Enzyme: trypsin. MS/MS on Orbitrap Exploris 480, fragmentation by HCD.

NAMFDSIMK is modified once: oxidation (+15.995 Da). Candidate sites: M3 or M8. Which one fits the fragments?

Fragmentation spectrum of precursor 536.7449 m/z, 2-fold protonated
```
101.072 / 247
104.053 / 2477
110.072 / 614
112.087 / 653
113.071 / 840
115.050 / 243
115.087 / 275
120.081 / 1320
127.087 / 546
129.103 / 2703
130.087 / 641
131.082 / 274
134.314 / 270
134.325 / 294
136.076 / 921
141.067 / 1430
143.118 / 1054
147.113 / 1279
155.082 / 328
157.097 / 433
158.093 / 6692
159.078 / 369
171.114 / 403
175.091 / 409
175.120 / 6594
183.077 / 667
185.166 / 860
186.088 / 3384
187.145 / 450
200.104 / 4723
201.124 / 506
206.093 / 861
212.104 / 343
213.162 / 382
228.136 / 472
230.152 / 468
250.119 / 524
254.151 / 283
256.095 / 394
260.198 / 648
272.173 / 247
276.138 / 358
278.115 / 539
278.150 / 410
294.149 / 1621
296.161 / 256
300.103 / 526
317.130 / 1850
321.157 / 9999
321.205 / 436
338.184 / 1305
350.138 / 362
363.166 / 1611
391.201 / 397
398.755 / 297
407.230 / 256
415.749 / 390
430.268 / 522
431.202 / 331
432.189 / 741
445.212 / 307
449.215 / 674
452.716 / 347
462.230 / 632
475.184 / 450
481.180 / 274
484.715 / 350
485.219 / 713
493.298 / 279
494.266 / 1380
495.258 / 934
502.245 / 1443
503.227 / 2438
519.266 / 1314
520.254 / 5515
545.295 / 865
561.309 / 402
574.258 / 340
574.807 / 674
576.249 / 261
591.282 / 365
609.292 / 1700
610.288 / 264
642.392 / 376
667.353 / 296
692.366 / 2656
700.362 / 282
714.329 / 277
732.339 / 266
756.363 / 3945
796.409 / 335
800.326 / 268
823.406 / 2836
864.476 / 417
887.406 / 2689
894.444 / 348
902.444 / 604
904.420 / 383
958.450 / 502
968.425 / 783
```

The peptide is NAMFDSIM(+15.99)K; the site is M8. What is seen for b3 at 317.130, y5 at 609.292 and y6 at 756.363 fits M8 and does not fit M3.

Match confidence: secure
Ion assignments:
158.093	a2
756.363	y6
186.088	b2
823.406	y7-CH4SO
129.103	y1-H2O
887.406	y7
692.366	y6-CH4SO
104.053	M immonium
317.130	b3
609.292	y5
294.149	y2
494.266	y4
120.081	F immonium
147.113	y1
545.295	y5-CH4SO
130.087	y1-NH3
300.103	b3-NH3
430.268	y4-CH4SO
958.450	y8
230.152	y2-CH4SO
591.282	y5-H2O
350.138	internal-FDS
276.138	y2-H2O
894.444	y8-CH4SO
481.180	internal-MFDS
407.230	y3